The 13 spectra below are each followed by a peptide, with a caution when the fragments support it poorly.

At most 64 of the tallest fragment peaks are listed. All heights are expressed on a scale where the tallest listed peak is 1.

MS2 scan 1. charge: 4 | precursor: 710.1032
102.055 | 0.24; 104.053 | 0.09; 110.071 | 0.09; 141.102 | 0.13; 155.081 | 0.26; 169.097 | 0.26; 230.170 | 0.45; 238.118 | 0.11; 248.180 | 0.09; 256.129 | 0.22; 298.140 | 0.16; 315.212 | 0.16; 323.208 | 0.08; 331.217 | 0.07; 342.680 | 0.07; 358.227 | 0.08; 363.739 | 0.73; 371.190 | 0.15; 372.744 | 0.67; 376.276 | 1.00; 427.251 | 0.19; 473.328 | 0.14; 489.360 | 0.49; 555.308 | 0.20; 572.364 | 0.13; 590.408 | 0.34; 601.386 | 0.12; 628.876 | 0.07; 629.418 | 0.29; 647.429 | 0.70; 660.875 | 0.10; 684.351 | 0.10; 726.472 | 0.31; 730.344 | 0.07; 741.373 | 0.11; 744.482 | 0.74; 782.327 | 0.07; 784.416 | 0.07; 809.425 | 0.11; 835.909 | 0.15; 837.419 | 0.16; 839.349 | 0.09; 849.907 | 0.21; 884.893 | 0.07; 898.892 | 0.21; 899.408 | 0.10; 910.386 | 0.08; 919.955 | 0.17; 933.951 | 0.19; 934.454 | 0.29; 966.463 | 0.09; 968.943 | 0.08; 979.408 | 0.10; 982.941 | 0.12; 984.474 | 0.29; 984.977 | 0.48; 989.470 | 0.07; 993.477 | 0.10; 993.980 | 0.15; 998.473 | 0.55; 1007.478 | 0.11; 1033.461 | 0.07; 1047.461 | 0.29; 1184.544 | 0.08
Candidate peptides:
  (tmt)-AGS(ph)QEGASMEGSRPAAPAEPGTLK(tmt), 99%
Fragment annotation:
102.055 imm(E)
104.053 imm(M)
141.102 internal PA-CO
155.081 internal PG
169.097 internal PA
230.170 whole tag
238.118 internal PGT-H2O
256.129 internal PGT
298.140 internal PAE
315.212 y4-H2O++
358.227 b2
363.739 y5-H2O++
372.744 y5++
376.276 y1
427.251 b3-H3PO4
489.360 y2
555.308 b4-H3PO4
590.408 y3
629.418 y4-H2O
647.429 y4
684.351 b5-H3PO4
726.472 y5-H2O
730.344 b13-H3PO4++
741.373 b6-H3PO4
744.482 y5
782.327 b5
839.349 b6
849.907 b16-H3PO4++
898.892 b16++
910.386 b7
933.951 b18-H3PO4++
934.454 b18-H3PO4++ M+1
979.408 b8-H2O
982.941 b18++
998.473 b19-H3PO4++
1047.461 b19++

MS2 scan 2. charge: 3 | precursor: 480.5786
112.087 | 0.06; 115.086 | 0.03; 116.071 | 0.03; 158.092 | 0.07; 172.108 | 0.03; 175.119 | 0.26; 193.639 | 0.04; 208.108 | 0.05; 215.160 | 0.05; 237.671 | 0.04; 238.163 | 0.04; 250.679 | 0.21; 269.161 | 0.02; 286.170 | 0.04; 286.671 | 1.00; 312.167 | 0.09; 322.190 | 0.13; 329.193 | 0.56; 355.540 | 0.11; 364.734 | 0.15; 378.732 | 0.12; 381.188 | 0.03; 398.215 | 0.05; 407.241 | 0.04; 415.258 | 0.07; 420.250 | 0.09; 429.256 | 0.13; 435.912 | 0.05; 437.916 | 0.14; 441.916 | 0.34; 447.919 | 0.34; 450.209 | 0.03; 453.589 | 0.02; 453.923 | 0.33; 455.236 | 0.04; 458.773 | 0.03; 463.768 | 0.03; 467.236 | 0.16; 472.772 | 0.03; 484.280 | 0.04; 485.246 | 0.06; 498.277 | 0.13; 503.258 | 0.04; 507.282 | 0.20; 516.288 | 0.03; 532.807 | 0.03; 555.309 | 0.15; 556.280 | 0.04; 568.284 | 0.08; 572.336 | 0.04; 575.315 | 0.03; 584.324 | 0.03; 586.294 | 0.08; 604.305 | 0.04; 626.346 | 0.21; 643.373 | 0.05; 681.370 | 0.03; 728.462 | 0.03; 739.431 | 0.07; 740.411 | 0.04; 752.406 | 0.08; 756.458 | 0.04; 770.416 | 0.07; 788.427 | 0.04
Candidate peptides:
  (tmt)-RADALTSS(ph)PGR, 85%
  (tmt)-RADALT(ph)SSPGR, 10%
The site of the modification is ambiguous.
Fragment annotation (top candidate):
112.087 imm(R-NH3)
158.092 y1-NH3
175.119 y1
193.639 b1++
286.671 b3++
312.167 y3-NH3
322.190 b4++
329.193 y3
378.732 b5++
398.215 y4-H3PO4
420.250 b6-H2O++
429.256 b6++
447.919 parent-H3PO4+++
463.768 b7-H2O++
472.772 b7++
485.246 y5-H3PO4
507.282 b8-H3PO4++
555.309 b3-NH3
572.336 b3
584.324 b10-H3PO4++
586.294 y6-H3PO4
626.346 b4-NH3
643.373 b4
728.462 a5
739.431 b5-NH3
756.458 b5
770.416 y8-H3PO4

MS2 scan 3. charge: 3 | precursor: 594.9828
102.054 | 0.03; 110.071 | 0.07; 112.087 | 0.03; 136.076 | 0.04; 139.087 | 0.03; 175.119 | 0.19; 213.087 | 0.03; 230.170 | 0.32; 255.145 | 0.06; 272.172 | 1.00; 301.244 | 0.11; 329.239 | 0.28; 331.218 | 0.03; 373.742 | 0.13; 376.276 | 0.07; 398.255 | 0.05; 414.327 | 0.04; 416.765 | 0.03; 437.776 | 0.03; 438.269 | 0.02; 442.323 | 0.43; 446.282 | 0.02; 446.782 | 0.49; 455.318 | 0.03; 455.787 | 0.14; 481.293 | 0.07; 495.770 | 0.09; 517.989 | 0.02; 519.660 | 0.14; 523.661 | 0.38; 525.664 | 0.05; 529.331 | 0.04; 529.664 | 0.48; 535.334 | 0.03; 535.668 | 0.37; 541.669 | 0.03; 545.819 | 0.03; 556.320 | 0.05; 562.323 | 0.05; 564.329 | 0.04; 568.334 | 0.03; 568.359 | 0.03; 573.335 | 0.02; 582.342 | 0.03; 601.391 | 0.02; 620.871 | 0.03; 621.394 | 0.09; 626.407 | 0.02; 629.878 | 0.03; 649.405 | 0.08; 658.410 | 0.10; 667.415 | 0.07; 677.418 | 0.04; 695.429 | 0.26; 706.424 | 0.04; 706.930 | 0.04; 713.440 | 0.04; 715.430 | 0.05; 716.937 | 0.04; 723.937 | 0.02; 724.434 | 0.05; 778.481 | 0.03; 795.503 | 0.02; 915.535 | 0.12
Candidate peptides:
  (tmt)-VLPSS(ph)PPK(tmt)S(ph)PR, 98%
Fragment annotation:
112.087 imm(R-NH3)
175.119 y1
230.170 whole tag
255.145 y2-NH3
272.172 y2
301.244 a1
329.239 b1
398.255 y5-H3PO4++
414.327 a2
442.323 b2
446.782 y6-H3PO4++
455.318 internal PK(tmt)
495.770 y6++
562.323 parent-H3PO4+++
626.407 b4
695.429 b5-H3PO4
795.503 y5-H3PO4

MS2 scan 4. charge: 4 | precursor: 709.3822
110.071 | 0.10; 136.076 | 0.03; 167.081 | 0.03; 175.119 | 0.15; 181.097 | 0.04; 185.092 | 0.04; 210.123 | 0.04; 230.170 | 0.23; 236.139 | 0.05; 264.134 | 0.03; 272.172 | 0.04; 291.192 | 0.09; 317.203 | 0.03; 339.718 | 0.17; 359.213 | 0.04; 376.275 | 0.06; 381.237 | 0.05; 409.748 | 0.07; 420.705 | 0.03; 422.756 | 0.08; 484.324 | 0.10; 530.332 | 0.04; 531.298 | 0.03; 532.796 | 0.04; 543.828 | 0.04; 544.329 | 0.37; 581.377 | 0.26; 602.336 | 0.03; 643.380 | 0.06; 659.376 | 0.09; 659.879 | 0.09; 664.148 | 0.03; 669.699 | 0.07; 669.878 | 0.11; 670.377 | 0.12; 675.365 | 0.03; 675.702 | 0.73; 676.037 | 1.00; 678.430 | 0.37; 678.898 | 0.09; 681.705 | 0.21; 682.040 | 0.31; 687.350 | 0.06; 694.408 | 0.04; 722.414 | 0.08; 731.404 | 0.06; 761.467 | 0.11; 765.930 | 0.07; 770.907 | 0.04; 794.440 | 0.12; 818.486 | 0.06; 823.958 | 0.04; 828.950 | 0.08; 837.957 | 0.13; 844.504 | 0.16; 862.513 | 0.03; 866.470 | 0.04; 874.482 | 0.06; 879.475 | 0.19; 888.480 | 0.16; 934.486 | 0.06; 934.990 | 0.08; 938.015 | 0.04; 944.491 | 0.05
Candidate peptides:
  (tmt)-EATAQK(tmt)PTASSGSTVTT(ph)PPPLVR, 98%
Fragment annotation:
175.119 y1
230.170 whole tag
291.192 y5++
339.718 y6++
359.213 b1
381.237 y7-H3PO4++
484.324 y4
531.298 b3
544.329 b6++
581.377 y5
602.336 b4
643.380 b8++
678.430 y6
678.898 b9++
687.350 y13-H2O++
722.414 b10++
761.467 y7-H3PO4
765.930 b11++
794.440 b12++
828.950 b13-H2O++
837.957 b13++
862.513 y8-H3PO4
879.475 b14-H2O++
888.480 b14++
938.015 b15++

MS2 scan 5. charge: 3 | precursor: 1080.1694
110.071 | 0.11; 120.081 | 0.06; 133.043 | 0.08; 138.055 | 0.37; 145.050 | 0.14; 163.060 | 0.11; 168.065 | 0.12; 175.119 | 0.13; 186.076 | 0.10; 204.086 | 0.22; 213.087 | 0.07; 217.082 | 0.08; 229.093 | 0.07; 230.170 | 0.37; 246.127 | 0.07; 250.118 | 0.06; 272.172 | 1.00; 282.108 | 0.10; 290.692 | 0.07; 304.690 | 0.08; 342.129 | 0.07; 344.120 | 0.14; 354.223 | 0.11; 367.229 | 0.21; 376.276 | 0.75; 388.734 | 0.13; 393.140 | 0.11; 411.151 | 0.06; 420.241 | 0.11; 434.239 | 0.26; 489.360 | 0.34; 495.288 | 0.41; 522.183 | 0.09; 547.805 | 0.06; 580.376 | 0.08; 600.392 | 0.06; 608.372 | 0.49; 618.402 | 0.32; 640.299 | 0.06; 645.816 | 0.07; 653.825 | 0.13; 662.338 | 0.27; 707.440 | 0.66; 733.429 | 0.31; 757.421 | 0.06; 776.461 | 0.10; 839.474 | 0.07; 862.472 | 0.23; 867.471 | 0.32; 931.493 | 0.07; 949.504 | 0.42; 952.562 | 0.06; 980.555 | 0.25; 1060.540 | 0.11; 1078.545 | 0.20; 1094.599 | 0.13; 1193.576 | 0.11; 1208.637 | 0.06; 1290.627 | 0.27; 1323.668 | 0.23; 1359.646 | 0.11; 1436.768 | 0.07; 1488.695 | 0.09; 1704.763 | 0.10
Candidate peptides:
  (tmt)-HQIVC(cam)INNDLSEES(ph)PDESEDEIK(tmt), 95%
Fragment annotation:
110.071 imm(H)
133.043 imm(C(cam))
213.087 internal PD
217.082 internal SE
229.093 internal NN
230.170 whole tag
304.690 b3++
342.129 internal PDE
344.120 internal NND
354.223 b4++
367.229 b1
376.276 y1
434.239 b5++
489.360 y2
495.288 b2
547.805 b7++
580.376 a3
600.392 y3-H2O
608.372 b3
618.402 y3
645.816 y9++
653.825 b9-NH3++
662.338 b9++
707.440 b4
733.429 y4
839.474 a5
862.472 y5
867.471 b5
931.493 y6-H2O
949.504 y6
952.562 a6
980.555 b6
1060.540 y7-H2O
1078.545 y7
1094.599 b7
1193.576 y8
1208.637 b8
1290.627 y9
1323.668 b9
1359.646 y10-H3PO4
1488.695 y11-H3PO4
1704.763 y13-H3PO4

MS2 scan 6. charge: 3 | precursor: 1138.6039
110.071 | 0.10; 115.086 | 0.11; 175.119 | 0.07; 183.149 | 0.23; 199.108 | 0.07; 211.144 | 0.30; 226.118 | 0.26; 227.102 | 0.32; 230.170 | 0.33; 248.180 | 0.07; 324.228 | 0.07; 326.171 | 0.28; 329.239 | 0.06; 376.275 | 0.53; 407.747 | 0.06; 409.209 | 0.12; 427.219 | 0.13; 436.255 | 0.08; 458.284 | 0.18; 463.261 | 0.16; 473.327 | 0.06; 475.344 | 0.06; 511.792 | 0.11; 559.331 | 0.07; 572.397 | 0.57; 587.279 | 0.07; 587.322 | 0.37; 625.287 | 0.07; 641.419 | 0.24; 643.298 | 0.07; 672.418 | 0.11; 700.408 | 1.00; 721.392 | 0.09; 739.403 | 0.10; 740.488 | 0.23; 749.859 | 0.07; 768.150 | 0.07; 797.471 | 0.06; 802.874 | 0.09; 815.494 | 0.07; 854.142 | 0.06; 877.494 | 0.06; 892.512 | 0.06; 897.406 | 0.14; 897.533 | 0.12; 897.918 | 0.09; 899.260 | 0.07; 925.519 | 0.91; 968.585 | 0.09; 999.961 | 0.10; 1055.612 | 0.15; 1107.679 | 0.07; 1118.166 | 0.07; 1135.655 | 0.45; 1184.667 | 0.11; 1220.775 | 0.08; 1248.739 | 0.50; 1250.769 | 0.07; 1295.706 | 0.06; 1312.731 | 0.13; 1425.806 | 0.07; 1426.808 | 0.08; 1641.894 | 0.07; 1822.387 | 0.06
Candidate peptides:
  (tmt)-VEELPQPLIPEVTSELGAESNNVS(ph)PVK(tmt), 99%
Fragment annotation:
183.149 internal LP-CO
199.108 internal PE-CO
211.144 internal LP
226.118 internal PQ
227.102 internal PE
230.170 whole tag
324.228 internal PLI
326.171 internal PEV
329.239 b1
376.275 y1
427.219 internal PEVT
436.255 internal LPQP
458.284 b2
475.344 y2
559.331 a3
572.397 y3
587.322 b3
641.419 y4-H3PO4
672.418 a4
700.408 b4
739.403 y4
740.488 y5-H3PO4
925.519 b6
1055.612 y8-H3PO4
1135.655 b8
1248.739 b9

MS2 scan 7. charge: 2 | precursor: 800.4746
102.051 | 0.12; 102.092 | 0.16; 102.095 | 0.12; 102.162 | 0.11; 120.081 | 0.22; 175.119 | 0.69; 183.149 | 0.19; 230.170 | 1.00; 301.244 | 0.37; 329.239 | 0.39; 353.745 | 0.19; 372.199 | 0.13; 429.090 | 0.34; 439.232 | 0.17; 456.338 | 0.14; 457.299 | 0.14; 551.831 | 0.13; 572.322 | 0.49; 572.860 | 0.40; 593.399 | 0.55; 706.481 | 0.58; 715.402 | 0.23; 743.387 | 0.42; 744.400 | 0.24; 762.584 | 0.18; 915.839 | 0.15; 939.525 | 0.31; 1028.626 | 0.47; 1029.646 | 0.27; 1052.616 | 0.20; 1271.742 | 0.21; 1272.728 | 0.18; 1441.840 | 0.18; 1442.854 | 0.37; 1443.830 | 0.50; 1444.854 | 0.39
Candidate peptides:
  (tmt)-VQDGNPVILLFR, 99%
Fragment annotation:
120.081 imm(F)
175.119 y1
230.170 whole tag
301.244 a1
329.239 b1
457.299 b2
572.322 b3
743.387 b5
939.525 b7
1028.626 y9

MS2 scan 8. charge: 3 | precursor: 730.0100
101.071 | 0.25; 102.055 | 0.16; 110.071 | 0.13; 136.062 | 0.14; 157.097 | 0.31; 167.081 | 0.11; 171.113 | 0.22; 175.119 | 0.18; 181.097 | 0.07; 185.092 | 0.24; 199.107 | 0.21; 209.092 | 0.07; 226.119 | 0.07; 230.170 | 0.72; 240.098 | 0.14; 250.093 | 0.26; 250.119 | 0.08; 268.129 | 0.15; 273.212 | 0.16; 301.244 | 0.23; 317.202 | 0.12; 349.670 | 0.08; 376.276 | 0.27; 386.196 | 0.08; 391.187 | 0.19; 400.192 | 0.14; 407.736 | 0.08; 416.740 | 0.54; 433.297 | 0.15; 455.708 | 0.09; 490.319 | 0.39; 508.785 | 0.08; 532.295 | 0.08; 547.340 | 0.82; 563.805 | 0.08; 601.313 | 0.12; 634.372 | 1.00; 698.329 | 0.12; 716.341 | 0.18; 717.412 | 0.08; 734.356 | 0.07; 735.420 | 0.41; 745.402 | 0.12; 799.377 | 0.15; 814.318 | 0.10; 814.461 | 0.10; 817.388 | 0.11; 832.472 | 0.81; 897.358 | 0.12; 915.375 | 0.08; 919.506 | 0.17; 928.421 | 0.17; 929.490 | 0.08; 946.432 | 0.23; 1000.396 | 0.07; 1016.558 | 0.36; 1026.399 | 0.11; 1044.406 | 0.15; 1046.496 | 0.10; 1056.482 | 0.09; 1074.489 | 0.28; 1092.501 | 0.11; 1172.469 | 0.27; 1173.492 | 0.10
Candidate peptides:
  (tmt)-SQSS(ph)DTEQPSPTSGGGK(tmt), 90%
  (tmt)-SQS(ph)SDTEQPSPTSGGGK(tmt), 10%
The site of the modification is ambiguous.
Fragment annotation (top candidate):
101.071 imm(Q)
102.055 imm(E)
157.097 internal PS-CO
167.081 internal PS-H2O
171.113 internal PT-CO
181.097 internal PT-H2O
185.092 internal PS
199.107 internal PT
226.119 internal QP
230.170 whole tag
317.202 b1
376.276 y1
407.736 y7-H2O++
416.740 y7++
433.297 y2
490.319 y3
508.785 y9++
532.295 b3
547.340 y4
563.805 y10-H2O++
601.313 b4-H3PO4
634.372 y5
716.341 b5-H3PO4
717.412 y6-H2O
735.420 y6
814.318 b5
814.461 y7-H2O
817.388 b6-H3PO4
832.472 y7
897.358 b6-H2O
919.506 y8
946.432 b7-H3PO4
1016.558 y9
1026.399 b7-H2O
1044.406 b7
1074.489 b8-H3PO4
1172.469 b8

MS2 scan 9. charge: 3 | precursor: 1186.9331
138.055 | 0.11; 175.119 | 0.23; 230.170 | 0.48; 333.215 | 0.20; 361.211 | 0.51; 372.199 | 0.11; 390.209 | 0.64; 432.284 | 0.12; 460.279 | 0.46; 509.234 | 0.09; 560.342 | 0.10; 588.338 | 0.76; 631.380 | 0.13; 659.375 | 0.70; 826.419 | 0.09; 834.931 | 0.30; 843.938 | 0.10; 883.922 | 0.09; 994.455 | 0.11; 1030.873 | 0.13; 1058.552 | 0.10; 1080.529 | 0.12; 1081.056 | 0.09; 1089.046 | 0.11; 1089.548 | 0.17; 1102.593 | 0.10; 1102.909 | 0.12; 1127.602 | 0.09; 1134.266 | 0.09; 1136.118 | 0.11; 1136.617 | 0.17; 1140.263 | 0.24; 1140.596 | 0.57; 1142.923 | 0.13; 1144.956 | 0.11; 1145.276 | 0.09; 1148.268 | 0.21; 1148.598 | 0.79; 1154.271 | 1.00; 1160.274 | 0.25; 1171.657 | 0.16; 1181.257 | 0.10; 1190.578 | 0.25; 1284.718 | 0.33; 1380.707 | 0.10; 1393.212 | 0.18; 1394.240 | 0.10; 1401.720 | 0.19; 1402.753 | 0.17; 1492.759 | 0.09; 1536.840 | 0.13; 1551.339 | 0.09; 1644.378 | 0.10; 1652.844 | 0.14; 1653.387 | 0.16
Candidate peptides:
  (tmt)-MVQAPSQSLLPPAQDRPRS(ph)PVPSAFSDQSR, 90%
Fragment annotation:
175.119 y1
230.170 whole tag
333.215 a1
361.211 b1
372.199 y3-H2O
390.209 y3
432.284 a2
460.279 b2
509.234 internal PPAQD
560.342 a3
588.338 b3
631.380 a4
659.375 b4
834.931 y15-H3PO4++
883.922 y15++
994.455 y9
1058.552 b8
1089.046 y20-H3PO4++
1089.548 y20-H3PO4++ M+1
1136.118 b19-H3PO4++
1136.617 b19-H3PO4++ M+1
1154.271 parent-H3PO4+++
1181.257 parent-NH3+++
1190.578 y11
1284.718 b10
1401.720 b24-H2O++

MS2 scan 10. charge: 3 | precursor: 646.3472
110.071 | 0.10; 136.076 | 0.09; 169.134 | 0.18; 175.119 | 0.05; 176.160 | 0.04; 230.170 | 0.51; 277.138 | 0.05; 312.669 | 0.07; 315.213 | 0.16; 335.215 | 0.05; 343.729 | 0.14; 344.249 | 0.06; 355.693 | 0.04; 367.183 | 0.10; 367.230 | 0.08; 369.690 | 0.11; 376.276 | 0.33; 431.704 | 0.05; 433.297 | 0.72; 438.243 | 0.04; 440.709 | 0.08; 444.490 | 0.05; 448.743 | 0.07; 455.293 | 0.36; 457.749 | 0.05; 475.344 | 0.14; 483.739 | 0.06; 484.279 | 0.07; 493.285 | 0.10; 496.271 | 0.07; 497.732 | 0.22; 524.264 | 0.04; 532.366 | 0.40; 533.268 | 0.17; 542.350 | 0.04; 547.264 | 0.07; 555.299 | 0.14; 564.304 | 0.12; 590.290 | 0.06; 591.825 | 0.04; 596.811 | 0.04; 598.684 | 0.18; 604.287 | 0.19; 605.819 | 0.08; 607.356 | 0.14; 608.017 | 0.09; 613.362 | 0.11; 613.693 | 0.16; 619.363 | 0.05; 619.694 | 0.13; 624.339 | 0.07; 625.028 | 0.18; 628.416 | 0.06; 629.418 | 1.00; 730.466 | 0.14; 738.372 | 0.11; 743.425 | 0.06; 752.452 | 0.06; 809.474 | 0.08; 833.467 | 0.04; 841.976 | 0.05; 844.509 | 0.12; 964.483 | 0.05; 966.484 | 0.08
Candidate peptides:
  (tmt)-RS(ph)PTENVNTPVGK(tmt), 98%
Fragment annotation:
230.170 whole tag
277.138 b2++
315.213 y4++
367.183 b4-H2O++
376.276 y1
431.704 b5-H2O++
433.297 y2
440.709 b5++
448.743 b6-H3PO4++
455.293 b2-H3PO4
497.732 b6++
532.366 y3
547.264 b7++
555.299 b8-H3PO4++
604.287 b8++
605.819 b9-H3PO4++
613.693 parent-H3PO4+++
629.418 y4
730.466 y5
844.509 y6

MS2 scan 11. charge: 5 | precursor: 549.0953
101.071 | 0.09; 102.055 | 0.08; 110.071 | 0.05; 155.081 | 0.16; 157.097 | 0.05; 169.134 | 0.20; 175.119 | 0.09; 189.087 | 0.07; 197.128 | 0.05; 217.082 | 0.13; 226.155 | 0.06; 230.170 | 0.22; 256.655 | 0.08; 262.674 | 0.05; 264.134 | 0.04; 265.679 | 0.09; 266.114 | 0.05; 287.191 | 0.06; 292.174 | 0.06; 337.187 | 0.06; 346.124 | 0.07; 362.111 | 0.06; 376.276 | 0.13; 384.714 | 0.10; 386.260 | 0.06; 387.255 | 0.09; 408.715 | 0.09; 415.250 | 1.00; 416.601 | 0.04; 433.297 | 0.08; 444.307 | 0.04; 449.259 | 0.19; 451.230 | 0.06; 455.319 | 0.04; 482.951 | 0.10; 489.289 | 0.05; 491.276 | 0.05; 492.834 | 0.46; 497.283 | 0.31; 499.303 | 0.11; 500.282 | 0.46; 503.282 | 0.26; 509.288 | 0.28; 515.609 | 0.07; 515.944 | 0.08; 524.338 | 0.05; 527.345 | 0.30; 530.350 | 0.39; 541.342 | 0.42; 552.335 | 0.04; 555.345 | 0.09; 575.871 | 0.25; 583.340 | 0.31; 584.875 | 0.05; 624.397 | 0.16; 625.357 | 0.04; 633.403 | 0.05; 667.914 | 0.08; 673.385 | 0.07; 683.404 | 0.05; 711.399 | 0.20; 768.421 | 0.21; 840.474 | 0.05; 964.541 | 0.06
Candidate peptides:
  (tmt)-GQPAQGPVSEESPPS(ph)PK(tmt)PGK(tmt), 98%
Fragment annotation:
101.071 imm(Q)
102.055 imm(E)
155.081 internal GP
169.134 internal PV-CO
189.087 internal SE-CO
197.128 internal PV
217.082 internal SE
230.170 whole tag
265.679 y3++
287.191 b1
346.124 internal SEE
362.111 internal PPS(ph)
376.276 y1
387.255 a2
415.250 b2
433.297 y2
444.307 y4++
449.259 y8+++
451.230 internal PAQGP
455.319 internal PK(tmt)
492.834 y5++
527.345 y6-H3PO4++
530.350 y3
555.345 a4
575.871 y7-H3PO4++
583.340 b4
624.397 y8-H3PO4++
667.914 y9-H3PO4++
673.385 y8++
683.404 a5
711.399 b5
768.421 b6
840.474 y12-H3PO4++
964.541 b8

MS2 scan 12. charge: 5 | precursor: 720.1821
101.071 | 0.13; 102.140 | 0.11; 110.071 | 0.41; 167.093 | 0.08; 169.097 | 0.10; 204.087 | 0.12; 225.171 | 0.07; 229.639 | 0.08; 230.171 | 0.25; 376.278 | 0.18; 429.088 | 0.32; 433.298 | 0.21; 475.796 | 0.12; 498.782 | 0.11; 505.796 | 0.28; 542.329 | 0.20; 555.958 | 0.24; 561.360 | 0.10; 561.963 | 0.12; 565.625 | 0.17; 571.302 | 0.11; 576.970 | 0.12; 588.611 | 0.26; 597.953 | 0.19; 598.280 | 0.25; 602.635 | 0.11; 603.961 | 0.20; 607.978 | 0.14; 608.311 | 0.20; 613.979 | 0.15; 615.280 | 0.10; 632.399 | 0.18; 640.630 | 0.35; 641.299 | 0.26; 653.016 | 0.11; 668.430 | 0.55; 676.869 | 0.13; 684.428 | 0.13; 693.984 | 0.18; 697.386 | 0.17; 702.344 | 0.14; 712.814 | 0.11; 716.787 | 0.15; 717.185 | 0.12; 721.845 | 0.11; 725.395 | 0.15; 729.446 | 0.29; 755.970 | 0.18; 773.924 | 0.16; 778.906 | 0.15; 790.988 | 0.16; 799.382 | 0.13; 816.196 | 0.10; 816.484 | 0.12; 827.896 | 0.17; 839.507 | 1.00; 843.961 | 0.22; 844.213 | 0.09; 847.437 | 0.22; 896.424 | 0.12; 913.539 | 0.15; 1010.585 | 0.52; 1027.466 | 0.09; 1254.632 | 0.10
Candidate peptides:
  (tmt)-RSS(ph)PSNRPPDGHGHQPAAAK(tmt)PPSPAQGK(tmt), 75%
  (tmt)-RS(ph)SPSNRPPDGHGHQPAAAK(tmt)PPSPAQGK(tmt), 15%
  (tmt)-RSSPS(ph)NRPPDGHGHQPAAAK(tmt)PPSPAQGK(tmt), 10%
The site of the modification is ambiguous.
Fragment annotation (top candidate):
101.071 imm(Q)
110.071 imm(H)
169.097 internal PA
230.171 whole tag
376.278 y1
433.298 y2
498.782 b7-H3PO4++
505.796 y8++
542.329 b3-H3PO4
561.360 y3
597.953 b14+++
632.399 y4
640.630 b15+++
668.430 internal PAAAK(tmt)
684.428 y9++
702.344 b10++
716.787 parent-NH3^5
721.845 b11-H2O++
729.446 y5
778.906 b13-H3PO4++
790.988 y12++
799.382 b12++
816.484 y6
827.896 b13++
839.507 y13++
847.437 b14-H3PO4++
896.424 b14++
913.539 y7
1010.585 y8

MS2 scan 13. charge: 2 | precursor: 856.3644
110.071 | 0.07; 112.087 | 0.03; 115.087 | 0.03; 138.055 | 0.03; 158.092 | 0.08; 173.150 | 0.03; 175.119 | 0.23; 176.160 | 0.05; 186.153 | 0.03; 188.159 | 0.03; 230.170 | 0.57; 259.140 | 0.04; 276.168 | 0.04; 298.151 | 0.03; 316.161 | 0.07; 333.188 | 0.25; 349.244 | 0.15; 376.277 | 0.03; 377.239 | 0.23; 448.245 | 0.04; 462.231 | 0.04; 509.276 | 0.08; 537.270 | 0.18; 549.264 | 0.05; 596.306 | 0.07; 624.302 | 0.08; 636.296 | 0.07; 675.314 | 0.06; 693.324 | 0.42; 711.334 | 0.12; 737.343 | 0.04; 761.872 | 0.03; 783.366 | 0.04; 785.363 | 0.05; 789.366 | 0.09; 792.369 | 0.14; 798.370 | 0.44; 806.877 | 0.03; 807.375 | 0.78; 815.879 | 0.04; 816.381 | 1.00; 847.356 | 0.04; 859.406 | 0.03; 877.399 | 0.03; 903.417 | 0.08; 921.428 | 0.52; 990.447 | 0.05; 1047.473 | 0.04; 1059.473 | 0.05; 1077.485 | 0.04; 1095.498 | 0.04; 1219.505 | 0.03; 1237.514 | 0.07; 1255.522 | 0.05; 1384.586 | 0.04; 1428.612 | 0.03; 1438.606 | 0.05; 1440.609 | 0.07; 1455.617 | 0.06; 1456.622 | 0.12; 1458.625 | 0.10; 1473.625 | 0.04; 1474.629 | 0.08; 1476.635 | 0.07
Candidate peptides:
  (tmt)-FC(cam)SS(ph)PSTSSEGTR, 95%
Fragment annotation:
112.087 imm(R-NH3)
158.092 y1-NH3
175.119 y1
230.170 whole tag
259.140 y2-NH3
276.168 y2
316.161 y3-NH3
333.188 y3
349.244 a1
377.239 b1
462.231 y4
509.276 a2
537.270 b2
549.264 y5
596.306 a3
624.302 b3
636.296 y6
693.324 b4-H3PO4
737.343 y7
807.375 parent-H3PO4++
847.356 parent-H2O++
903.417 y9-H2O
921.428 y9
990.447 y10-H3PO4
1077.485 y11-H3PO4
1237.514 y12-H3PO4

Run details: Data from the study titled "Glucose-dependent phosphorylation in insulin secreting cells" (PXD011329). Sample from Rattus norvegicus. The enzyme used for digestion was trypsin. Instrument for these spectra: LTQ Orbitrap Elite.